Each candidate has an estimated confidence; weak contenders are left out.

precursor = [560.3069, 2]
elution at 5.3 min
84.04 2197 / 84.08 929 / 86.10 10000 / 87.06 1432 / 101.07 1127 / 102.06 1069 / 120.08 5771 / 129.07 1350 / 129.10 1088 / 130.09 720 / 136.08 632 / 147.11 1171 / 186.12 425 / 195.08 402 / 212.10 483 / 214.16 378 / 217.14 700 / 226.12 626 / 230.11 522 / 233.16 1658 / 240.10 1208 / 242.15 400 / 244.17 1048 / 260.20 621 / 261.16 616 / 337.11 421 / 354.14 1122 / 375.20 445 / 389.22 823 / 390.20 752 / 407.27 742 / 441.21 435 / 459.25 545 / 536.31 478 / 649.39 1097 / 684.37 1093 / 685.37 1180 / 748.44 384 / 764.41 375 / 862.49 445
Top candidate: EQNVLEFLK 99%
Modified residues: none | Molecular formula: C51H82N12O16 | Calculated monoisotopic mass: 1118.5972 Da | Explained intensity: 73% | Bond coverage: 5 of 8 | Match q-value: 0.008 | Residues the ladder does not order: E1-V4
Interpreted peaks:
84.04	imm E-H2O
84.08	imm K-NH3
86.10	imm L/I
87.06	imm N
101.07	imm Q
102.06	a1
120.08	imm F
129.10	y1-H2O
130.09	y1-NH3
147.11	y1
230.11	a2
233.16	int FL-CO
240.10	b2-H2O
260.20	y2
261.16	int FL
354.14	b3-H2O
390.20	int LEF
407.27	y3
536.31	y4
649.39	y5

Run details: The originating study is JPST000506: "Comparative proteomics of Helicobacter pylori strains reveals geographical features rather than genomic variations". Conditions of this sample: organism: Helicobacter pylori. For digestion, trypsin was used.